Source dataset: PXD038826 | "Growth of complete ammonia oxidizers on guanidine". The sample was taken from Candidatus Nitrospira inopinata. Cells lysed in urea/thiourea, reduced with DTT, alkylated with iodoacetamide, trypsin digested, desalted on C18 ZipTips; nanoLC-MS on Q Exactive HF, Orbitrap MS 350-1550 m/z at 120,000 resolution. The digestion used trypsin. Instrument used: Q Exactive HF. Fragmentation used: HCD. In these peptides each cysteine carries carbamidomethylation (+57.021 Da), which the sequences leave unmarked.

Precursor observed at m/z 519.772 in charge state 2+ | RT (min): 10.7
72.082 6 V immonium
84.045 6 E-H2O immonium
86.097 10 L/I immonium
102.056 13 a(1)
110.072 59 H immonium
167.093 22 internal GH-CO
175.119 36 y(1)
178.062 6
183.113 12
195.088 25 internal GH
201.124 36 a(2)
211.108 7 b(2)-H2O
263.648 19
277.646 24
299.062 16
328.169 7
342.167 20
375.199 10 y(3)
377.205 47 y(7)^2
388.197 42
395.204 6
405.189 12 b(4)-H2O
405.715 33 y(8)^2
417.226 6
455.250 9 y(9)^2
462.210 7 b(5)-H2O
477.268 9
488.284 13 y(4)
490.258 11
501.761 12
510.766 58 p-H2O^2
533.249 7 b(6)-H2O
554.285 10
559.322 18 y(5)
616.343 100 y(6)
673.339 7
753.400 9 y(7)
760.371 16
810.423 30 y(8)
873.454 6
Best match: EVGHGALAER
Probability: 0.99
Intensity explained: 71%; Backbone bonds with an ion: 8 of 9; Order not shown by the fragments: A8-E9